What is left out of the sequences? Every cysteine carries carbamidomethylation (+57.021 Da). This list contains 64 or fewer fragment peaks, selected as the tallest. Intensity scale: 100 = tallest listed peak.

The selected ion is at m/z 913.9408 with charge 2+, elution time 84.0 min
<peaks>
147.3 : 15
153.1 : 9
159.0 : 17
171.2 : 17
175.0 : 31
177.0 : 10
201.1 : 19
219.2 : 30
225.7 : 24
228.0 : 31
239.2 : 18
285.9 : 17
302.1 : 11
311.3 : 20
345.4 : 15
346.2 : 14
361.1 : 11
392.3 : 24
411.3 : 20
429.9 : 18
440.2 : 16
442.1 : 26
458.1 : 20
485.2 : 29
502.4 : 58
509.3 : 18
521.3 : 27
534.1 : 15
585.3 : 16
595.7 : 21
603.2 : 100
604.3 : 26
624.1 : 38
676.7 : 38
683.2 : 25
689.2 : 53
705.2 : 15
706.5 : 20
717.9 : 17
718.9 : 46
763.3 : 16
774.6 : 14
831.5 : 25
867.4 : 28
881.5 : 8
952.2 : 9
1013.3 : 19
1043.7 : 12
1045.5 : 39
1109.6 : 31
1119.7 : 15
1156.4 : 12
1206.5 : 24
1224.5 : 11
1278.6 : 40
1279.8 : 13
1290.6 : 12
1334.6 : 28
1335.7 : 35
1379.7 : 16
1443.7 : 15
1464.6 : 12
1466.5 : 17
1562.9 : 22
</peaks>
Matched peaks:
* 175.0 = y1
* 502.4 = y4
* 603.2 = y5
* 831.5 = y7
* 1109.6 = y9
* 676.7 = y11^2
* 1464.6 = y12
* 1224.5 = b10
* 485.2 = y4-NH3
* 585.3 = y5-H2O
* 1334.6 = y11-NH3
* 1206.5 = b10-H2O or y10-NH3
Suggested sequence: QSFLQNDYLDTPMVR
Match confidence: near certain
Mods: none
Molecular formula: C80H123N21O26S
Calculated mass: 1825.8669 Da
Precursor mass error: +0.1 ppm
Matched intensity: 27%
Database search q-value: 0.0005
From protein: Integrin beta-4 isoform X1 (itgb4, A0AC58G6C8)
Position in protein: 766-780
Precursor neutral mass: 1825.867 Da

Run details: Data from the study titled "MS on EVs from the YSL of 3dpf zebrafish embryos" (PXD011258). Derived from Danio rerio. Protein cleavage by trypsin. The fragmentation method was HCD, and the measurements were made on LTQ Orbitrap. MS2 resolution: low (0.5 m/z tolerance).